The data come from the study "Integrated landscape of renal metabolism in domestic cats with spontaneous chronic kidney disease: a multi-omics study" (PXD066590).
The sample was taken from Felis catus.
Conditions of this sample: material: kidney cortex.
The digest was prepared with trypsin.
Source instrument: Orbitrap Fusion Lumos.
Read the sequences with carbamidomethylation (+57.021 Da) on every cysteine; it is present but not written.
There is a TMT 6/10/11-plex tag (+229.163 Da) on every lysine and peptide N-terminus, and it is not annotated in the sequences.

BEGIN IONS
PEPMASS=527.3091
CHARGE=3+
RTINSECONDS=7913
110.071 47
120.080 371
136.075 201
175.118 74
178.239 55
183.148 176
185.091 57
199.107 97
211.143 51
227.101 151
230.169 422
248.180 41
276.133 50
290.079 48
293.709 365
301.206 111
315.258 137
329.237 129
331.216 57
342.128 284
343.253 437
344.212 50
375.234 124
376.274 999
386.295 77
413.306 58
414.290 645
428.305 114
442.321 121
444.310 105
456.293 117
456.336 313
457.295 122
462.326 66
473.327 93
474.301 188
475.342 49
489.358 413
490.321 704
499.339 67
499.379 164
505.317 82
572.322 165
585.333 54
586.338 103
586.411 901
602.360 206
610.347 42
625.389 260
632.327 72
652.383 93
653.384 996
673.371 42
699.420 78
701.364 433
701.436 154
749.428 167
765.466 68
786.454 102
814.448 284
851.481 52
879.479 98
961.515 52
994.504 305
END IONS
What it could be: {"LFYPEDPIK": "99%"}
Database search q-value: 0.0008
Marked peaks:
* 376.274 = y(1)
* 489.358 = y(2)
* 586.411 = y(3)
* 293.709 = y(3)++
* 701.436 = y(4)
* 343.253 = b(1)
* 490.321 = b(2)
* 653.384 = b(3)
* 879.479 = b(5)
* 994.504 = b(6)
* 315.258 = a(1)
* 462.326 = a(2)
* 625.389 = a(3)
* 851.481 = a(5)
* 183.148 = int. PI-CO
* 199.107 = int. PE-CO
* 211.143 = int. PI
* 227.101 = int. PE
* 342.128 = int. PED
* 120.080 = imm. F
* 136.075 = imm. Y
* 230.169 = whole tag